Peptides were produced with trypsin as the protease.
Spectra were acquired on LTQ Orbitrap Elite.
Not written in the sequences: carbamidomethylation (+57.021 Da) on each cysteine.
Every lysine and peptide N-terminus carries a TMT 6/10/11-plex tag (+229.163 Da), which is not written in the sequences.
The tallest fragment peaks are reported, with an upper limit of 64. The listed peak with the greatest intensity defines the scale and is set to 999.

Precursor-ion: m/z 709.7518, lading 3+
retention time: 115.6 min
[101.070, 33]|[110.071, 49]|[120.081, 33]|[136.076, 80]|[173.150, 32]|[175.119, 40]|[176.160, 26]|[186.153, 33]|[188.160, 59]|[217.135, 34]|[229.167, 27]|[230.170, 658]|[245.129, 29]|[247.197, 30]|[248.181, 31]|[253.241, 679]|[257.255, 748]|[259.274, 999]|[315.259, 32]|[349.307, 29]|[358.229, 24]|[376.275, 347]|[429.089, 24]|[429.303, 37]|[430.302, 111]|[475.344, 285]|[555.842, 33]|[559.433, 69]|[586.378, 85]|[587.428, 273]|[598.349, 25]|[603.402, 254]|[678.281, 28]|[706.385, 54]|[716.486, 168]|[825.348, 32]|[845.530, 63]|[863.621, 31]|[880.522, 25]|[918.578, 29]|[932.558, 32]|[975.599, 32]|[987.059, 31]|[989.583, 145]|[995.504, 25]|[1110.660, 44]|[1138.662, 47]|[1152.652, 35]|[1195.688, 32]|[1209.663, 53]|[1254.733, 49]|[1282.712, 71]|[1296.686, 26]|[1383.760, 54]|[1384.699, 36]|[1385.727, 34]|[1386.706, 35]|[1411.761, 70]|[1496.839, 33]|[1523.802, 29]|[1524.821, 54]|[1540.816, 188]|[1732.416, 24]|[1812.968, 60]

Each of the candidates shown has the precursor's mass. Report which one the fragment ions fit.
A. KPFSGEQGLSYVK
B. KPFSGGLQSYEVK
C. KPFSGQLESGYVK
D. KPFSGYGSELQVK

Option: D; peptide: KPFSGYGSELQVK. b and y ions matched to peaks: 9 for A, 9 for B, 9 for C and 20 for D.

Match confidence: confident
What each peak is: 101.070 is imm(Q); 120.081 is imm(F); 136.076 is imm(Y); 230.170 is cleaved tag; 376.275 is y1; 475.344 is y2; 559.433 is a1; 586.378 is y3-NH3; 587.428 is b1; 598.349 is b7 2+; 603.402 is y3; 706.385 is b9 2+; 716.486 is y4; 845.530 is y5; 918.578 is b4; 932.558 is y6; 975.599 is b5; 989.583 is y7; 1138.662 is b6; 1152.652 is y8; 1195.688 is b7; 1209.663 is y9; 1282.712 is b8; 1296.686 is y10; 1383.760 is a9; 1411.761 is b9; 1523.802 is y12-NH3; 1540.816 is y12